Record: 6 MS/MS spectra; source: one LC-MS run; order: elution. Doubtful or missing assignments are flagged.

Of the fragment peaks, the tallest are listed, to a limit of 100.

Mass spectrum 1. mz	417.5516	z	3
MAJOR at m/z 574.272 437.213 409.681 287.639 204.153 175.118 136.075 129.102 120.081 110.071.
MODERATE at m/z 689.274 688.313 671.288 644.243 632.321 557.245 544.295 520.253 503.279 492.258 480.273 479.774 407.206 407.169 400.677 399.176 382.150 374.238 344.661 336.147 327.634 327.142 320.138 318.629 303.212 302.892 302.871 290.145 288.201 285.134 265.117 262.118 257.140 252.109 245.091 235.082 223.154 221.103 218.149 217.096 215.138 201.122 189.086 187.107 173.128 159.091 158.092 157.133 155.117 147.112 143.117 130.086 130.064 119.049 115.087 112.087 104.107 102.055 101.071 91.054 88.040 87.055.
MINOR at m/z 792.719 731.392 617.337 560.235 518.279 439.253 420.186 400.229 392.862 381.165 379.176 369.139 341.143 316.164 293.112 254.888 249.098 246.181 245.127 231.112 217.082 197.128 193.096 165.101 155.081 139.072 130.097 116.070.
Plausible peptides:
* RM(diox)SLVEEGAVK	40%
* other	60%
Neutral mass: 1249.633 Da
Peak annotations:
  129.10 y(1)-H2O
  147.11 y(1)
  130.09 y(1)-NH3
  102.06 imm. E
  520.25 b(4)
  492.26 a(4)
  407.17 b(3)
  112.09 imm. R-NH3
  632.32 y(6)
  503.28 y(5)
  320.14 b(2)
  374.24 y(4)
  246.18 y(2)
  731.39 y(7)
  379.18 a(3)

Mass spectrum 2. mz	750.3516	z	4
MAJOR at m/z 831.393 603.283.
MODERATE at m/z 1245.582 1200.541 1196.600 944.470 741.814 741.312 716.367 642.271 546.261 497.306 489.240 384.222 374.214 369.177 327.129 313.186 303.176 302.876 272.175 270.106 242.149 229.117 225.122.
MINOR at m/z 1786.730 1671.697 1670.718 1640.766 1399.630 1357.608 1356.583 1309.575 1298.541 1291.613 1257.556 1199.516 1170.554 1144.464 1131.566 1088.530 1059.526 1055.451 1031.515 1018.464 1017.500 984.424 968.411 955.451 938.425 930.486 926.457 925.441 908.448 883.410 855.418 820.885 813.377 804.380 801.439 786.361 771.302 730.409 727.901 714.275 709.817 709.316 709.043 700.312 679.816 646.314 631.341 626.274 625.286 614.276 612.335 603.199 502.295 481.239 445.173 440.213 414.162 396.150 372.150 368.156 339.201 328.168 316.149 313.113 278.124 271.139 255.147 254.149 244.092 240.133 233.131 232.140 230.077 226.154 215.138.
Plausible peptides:
* LQAALDNEAGGRPAM(ox)EPGN(deam)GSLDLGGDAAGR via the M+1 peak	85%
* other	15%
Modifications: oxidation on M15 and deamidation on N19; Explained intensity: 61%; Protein match: Heterogeneous nuclear ribonucleoprotein U (Hnrnpu, Q8VEK3); Neutral mass: 2997.377 Da (M+1 peak)
Peak annotations:
  603.28 y(7)
  831.39 y(9)
  374.21 y(4)
  546.26 y(6)
  716.37 y(8)
  242.15 b(2)
  313.19 b(3)
  384.22 b(4)
  270.11 internal PGN(deam)
  489.24 y(5)
  225.12 b(2)-NH3
  1196.60 b(12)
  229.12 internal LD
  944.47 y(10)
  497.31 b(5)
  303.18 y(3)
  327.13 internal PGN(deam)G
  1088.53 y(12)
  813.38 y(9)-H2O
  1640.77 b(16)
  820.89 b(16)(2+)
  232.14 y(2)
  230.08 internal DN
  855.42 b(8)
  316.15 internal SLD
  414.16 internal PGN(deam)GS
  908.45 b(9)-H2O
  1018.46 b(21)-H2O(2+)
  926.46 b(9)
  445.17 internal PAM(ox)E
  372.15 internal NEAG
  271.14 internal QAA
  612.34 b(6)
  244.09 internal NE
  1031.52 y(11)

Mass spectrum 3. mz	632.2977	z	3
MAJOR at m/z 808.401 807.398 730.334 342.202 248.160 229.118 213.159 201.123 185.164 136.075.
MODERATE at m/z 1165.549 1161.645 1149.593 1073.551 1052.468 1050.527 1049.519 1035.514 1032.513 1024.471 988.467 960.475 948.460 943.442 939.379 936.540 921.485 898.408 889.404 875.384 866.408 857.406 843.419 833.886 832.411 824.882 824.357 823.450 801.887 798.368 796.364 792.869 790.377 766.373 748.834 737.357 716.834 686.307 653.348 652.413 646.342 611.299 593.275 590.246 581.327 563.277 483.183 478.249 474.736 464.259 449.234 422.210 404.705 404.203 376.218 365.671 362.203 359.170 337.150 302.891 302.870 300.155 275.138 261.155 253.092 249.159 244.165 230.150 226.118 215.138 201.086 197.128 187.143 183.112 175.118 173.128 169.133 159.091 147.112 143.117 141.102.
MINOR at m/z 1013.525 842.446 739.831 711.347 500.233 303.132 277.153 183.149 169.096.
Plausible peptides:
* VEAVNM(ox)AEGIIHDTETK plus a sodium ion in place of a proton (+21.982 Da), site not determined	90%
Protein match: Stress-70 protein, mitochondrial (Hspa9, P38647); Neutral mass: 1893.871 Da
Peak annotations:
  201.12 a(2)
  229.12 b(2)
  248.16 y(2)
  730.33 y(6)
  801.89 y(15)-CH4SO(2+)
  833.89 y(15)(2+)
  147.11 y(1)
  365.67 y(6)(2+)
  593.28 y(5)
  478.25 y(4)
  866.41 y(16)-CH4SO(2+)
  939.38 b(9)
  898.41 y(16)(2+)
  300.16 b(3)
  843.42 y(7)
  716.83 y(13)-CH4SO(2+)
  1052.47 b(10)
  1165.55 b(11)
  889.40 y(16)-H2O(2+)
  875.38 b(9)-CH4SO
  748.83 y(13)(2+)
  798.37 y(14)(2+)
  766.37 y(14)-CH4SO(2+)
  483.18 internal HDTE
  230.15 y(2)-H2O
  422.21 y(7)(2+)
  1024.47 a(10)
  824.88 y(15)-H2O(2+)
  988.47 b(10)-CH4SO
  739.83 y(13)-H2O(2+)
  1013.53 y(9)

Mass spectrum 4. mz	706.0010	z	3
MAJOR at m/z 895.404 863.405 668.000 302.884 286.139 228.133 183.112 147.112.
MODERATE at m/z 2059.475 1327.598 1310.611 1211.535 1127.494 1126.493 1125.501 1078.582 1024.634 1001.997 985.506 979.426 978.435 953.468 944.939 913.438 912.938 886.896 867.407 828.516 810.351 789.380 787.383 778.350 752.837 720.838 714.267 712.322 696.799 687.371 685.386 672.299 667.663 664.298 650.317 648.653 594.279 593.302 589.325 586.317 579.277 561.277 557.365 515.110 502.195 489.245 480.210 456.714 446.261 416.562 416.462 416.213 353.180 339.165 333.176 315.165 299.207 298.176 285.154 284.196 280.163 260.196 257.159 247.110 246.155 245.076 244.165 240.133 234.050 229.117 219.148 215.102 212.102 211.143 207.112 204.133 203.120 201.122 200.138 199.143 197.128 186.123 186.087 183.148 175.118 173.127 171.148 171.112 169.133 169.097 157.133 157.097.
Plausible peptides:
* GAVVGIDLGTTNSC(cam)VAVM(ox)EGK + a sodium ion in place of a proton (+21.982 Da) (site open)	90%
Protein match: Stress-70 protein, mitochondrial (Hspa9, P38647); Neutral mass: 2114.981 Da
Peak annotations:
  228.13 b(3)
  895.40 y(17)(2+)
  863.41 y(17)-CH4SO(2+)
  147.11 y(1)
  810.35 y(15)(2+)
  204.13 y(2)
  979.43 y(9)-NH3
  650.32 y(6)
  913.44 y(18)-CH4SO(2+)+i
  186.12 y(2)-H2O
  333.18 y(3)
  944.94 y(18)(2+)
  480.21 y(4)
  778.35 y(15)-CH4SO(2+)
  586.32 y(6)-CH4SO
  416.21 y(4)-CH4SO
  200.14 a(3)
  579.28 y(5)
  315.17 y(3)-H2O
  912.94 y(18)-CH4SO(2+)
  685.39 y(7)-CH4SO
  978.44 y(9)-H2O
  886.90 y(17)-NH3(2+)
  1211.54 y(11)

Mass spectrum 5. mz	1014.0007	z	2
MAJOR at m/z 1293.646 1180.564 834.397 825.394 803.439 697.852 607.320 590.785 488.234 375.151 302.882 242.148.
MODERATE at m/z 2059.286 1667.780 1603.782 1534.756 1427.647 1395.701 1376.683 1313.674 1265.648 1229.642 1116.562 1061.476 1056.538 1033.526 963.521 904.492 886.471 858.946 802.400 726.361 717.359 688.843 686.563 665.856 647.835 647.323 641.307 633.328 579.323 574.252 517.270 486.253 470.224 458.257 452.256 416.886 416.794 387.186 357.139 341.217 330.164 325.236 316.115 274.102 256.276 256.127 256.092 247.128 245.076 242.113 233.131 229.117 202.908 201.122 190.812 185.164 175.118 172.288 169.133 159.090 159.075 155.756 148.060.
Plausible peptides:
* LQVEHPVTEM(ox)ITGTDLVE	99%
Modifications: oxidation on M10; Error: -3.0 ppm; Explained intensity: 67%; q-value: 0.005; Protein match: Methylcrotonoyl-CoA carboxylase subunit alpha, mitochondrial (Mccc1, Q99MR8); Neutral mass: 2025.987 Da
Peak annotations:
  1180.56 b(10)
  1293.65 b(11)
  590.79 b(10)(2+)
  697.85 b(12)(2+)
  375.15 internal TGTD
  825.39 b(15)-H2O(2+)
  803.44 b(7)
  607.32 b(5)
  242.15 b(2)
  834.40 b(15)(2+)
  1033.53 b(9)
  1116.56 b(10)-CH4SO
  229.12 y(2)-H2O
  1667.78 b(15)
  247.13 y(2)
  579.32 a(5)
  726.36 b(13)(2+)
  148.06 y(1)
  387.19 internal GTDL
  574.25 internal PVTEM(ox)
  256.09 internal GTD-H2O
  1376.68 b(12)-H2O
  688.84 b(12)-H2O(2+)
  159.08 internal TG
  717.36 b(13)-H2O(2+)
  341.22 b(3)
  904.49 b(8)
  1265.65 a(11)
  1603.78 b(15)-CH4SO
  274.10 internal GTD
  201.12 internal VT
  330.16 internal VTE
  886.47 b(8)-H2O
  647.32 b(11)(2+)
  517.27 b(9)(2+)
  1534.76 b(14)-H2O
  1229.64 b(11)-CH4SO

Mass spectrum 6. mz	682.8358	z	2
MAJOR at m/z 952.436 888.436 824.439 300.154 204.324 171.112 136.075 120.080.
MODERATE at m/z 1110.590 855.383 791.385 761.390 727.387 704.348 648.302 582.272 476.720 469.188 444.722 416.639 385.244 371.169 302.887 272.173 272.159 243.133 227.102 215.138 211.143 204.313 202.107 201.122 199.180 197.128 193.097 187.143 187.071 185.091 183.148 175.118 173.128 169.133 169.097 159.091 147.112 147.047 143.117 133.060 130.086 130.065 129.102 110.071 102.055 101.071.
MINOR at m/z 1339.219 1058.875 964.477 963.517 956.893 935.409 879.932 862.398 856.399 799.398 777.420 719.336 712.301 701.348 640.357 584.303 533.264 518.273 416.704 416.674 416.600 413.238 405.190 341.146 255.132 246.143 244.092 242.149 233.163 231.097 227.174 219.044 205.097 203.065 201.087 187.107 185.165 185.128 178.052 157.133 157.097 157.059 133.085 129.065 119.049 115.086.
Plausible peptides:
* LGELPSWIM(diox)MR	50%
* LGELPSWIMM(diox)R	40%
Protein match: ATP synthase F(0) complex subunit f, mitochondrial (Atp5mf, P56135); Neutral mass: 1363.657 Da
Peak annotations under the best match:
  300.15 b(3)
  171.11 b(2)
  952.44 y(7)
  476.72 y(7)(2+)
  102.06 imm. E
  175.12 y(1)
  855.38 y(6)
  159.09 imm. W
  385.24 a(4)
  272.16 a(3)
  143.12 a(2)
  469.19 y(3)
  371.17 internal PSW
  582.27 y(4)
  533.26 y(8)(2+)
  413.24 b(4)
  935.41 y(7)-NH3

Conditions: Sample from Mus musculus. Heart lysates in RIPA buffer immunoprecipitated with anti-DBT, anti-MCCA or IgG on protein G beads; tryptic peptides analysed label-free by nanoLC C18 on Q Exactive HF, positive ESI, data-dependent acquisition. Conditions of this sample: genotype: wild type; treatment: anti-MCCA antibody pull-down. Proteins were proteolysed with trypsin. Note that fragmentation was by HCD.